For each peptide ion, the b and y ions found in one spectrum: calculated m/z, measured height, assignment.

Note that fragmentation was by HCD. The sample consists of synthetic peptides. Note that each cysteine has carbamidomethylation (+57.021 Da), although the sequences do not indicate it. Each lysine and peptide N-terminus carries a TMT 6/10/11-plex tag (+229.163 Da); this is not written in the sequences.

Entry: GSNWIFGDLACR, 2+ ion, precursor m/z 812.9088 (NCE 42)
175.119 = 549 y(1)
287.192 = 200 b(1)
335.150 = 120 y(2)
374.224 = 220 b(2)
406.187 = 120 y(3)
488.267 = 689 b(3)
519.271 = 999 y(4)
634.298 = 50 y(5)
674.346 = 619 b(4)
691.319 = 70 y(6)
787.430 = 230 b(5)
838.388 = 100 y(7)
934.498 = 50 b(6)
951.472 = 70 y(8)
991.520 = 20 b(7)
1106.547 = 170 b(8)
1137.551 = 30 y(9)
1219.631 = 20 b(9)
1251.594 = 10 y(10)
1450.699 = 20 b(11)

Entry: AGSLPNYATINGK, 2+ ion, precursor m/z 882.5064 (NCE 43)
301.207 = 190 b(1)
358.229 = 270 b(2)
376.276 = 150 y(1)
433.297 = 220 y(2)
445.261 = 999 b(3)
547.340 = 230 y(3)
558.345 = 380 b(4)
655.398 = 10 b(5)
660.424 = 90 y(4)
761.472 = 80 y(5)
769.441 = 130 b(6)
832.509 = 50 y(6)
932.504 = 50 b(7)
995.572 = 20 y(7)
1003.541 = 40 b(8)
1104.589 = 20 b(9)
1109.615 = 10 y(8)
1206.668 = 40 y(9)

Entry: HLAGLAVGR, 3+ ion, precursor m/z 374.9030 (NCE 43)
175.119 = 200 y(1)
184.118 = 100 b(1)++
232.140 = 120 y(2)
240.660 = 30 b(2)++
276.179 = 20 b(3)++
304.690 = 10 b(4)++
331.209 = 120 y(3)
367.229 = 999 b(1)
402.246 = 220 y(4)
480.313 = 120 b(2)
515.330 = 20 y(5)
551.350 = 60 b(3)
572.352 = 80 y(6)
608.372 = 60 b(4)
643.389 = 30 y(7)